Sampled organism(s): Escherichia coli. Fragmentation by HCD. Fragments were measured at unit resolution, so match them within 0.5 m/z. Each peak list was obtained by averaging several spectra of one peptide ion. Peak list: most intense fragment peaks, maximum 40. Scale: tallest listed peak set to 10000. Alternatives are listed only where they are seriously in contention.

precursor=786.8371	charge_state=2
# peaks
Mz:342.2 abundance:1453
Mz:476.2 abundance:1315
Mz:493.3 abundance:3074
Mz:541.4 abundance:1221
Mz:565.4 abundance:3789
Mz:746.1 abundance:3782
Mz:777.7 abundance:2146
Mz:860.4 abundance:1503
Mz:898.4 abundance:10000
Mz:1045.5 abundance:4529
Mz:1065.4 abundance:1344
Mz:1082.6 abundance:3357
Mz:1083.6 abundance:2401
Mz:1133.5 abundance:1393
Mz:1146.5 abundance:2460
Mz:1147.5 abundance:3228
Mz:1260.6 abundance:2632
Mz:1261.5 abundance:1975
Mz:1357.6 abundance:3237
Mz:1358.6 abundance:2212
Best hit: QSPNTM[Oxidation]SDMAAFEK, 0.90
Calculated monoisotopic mass: 1571.6596 Da
Bond coverage: 6 of 13
Protein match: Cytochrome bo(3) ubiquinol oxidase subunit 2 (cyoA, P0ABJ1)
Organism: Escherichia coli
Order taken from the database: Q1-S2, S7-M9, A10-K14
Labelled peaks: y5 at 565.4 | y8 at 898.4 | y9 at 1045.5 | y10 at 1146.5 | y11 at 1260.6 | y12 at 1357.6 | y4-H2O at 476.2 | b8-NH3 at 860.4 | b11-NH3 at 1133.5 | prec-H2O++ at 777.7 | y11 isotope at 1261.5 | y12 isotope at 1358.6